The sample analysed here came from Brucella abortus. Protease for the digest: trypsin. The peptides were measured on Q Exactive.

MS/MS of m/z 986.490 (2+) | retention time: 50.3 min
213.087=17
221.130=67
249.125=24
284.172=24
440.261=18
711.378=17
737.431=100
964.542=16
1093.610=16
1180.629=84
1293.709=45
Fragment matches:
- y(2) +HK, 284.172
- y(4) +GV, 440.261
- y(7) +PTV, 737.431
- y(9) +NL, 964.542
- y(10) +E, 1093.610
- y(11) +S, 1180.629
- y(12) +L, 1293.709
- b(2) +TF, 249.125
- a(2), 221.130
Top candidate: TFEDGELSENLPTVGVHK (probable, 90%)
Formula: C86H134N22O31; Matched intensity: 92%; From protein: Tyrosine--tRNA ligase (tyrS, Q57DI5); Location: 326-343; Protein's organism: Brucella abortus; Observed mass: 1970.965 Da; Order not shown by the fragments: T1-F2, E3-E6, N10-L11, P12-V14, G15-V16, H17-K18